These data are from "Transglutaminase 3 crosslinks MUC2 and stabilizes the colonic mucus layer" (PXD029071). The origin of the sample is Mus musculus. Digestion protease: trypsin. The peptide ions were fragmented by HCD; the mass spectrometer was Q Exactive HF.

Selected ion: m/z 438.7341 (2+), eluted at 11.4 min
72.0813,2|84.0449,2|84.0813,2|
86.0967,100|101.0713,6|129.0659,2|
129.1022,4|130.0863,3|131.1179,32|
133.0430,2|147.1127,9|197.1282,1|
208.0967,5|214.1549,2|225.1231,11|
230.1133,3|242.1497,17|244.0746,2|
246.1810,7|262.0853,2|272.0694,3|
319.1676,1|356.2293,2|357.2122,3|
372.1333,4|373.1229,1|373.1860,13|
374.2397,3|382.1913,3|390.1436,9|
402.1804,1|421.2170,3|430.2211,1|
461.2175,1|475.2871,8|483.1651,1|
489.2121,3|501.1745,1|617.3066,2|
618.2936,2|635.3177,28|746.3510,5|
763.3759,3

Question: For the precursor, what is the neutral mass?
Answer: By the relation M = (m/z − 1.00728) × 2, M is 875.454 Da.

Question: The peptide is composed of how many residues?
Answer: 7 residues in total.

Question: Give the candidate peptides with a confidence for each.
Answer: LQC[Carbamidomethyl]TQVK
Probability: 0.99

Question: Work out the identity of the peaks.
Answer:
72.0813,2 imm V|84.0449,2 imm Q-NH3|84.0813,2 imm K-NH3|
86.0967,100 imm L/I|101.0713,6 imm Q|129.0659,2 ?|
129.1022,4 y1-H2O|130.0863,3 y1-NH3|131.1179,32 ?|
133.0430,2 imm C(cam)|147.1127,9 y1|197.1282,1 ?|
208.0967,5 ?|214.1549,2 a2|225.1231,11 b2-NH3|
230.1133,3 internal TQ|242.1497,17 b2|244.0746,2 internal C[Carbamidomethyl]T-H2O|
246.1810,7 y2|262.0853,2 internal C[Carbamidomethyl]T|272.0694,3 ?|
319.1676,1 ?|356.2293,2 y3-H2O|357.2122,3 y3-NH3|
372.1333,4 internal QC[Carbamidomethyl]T-H2O|373.1229,1 ?|373.1860,13 y6-H2O 2+|
374.2397,3 y3|382.1913,3 y6 2+|390.1436,9 internal QC[Carbamidomethyl]T|
402.1804,1 b3|421.2170,3 ?|430.2211,1 prec-NH3 2+|
461.2175,1 ?|475.2871,8 y4|483.1651,1 ?|
489.2121,3 internal C[Carbamidomethyl]TQV|501.1745,1 ?|617.3066,2 y5-H2O|
618.2936,2 y5-NH3|635.3177,28 y5|746.3510,5 y6-NH3|
763.3759,3 y6

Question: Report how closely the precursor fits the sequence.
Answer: The m/z calculates to 438.7340, so the error is +0.2 ppm.

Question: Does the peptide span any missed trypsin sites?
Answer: No missed sites.

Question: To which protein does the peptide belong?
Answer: Mucin-2 (Muc2, Q80Z19), residues 745 to 751.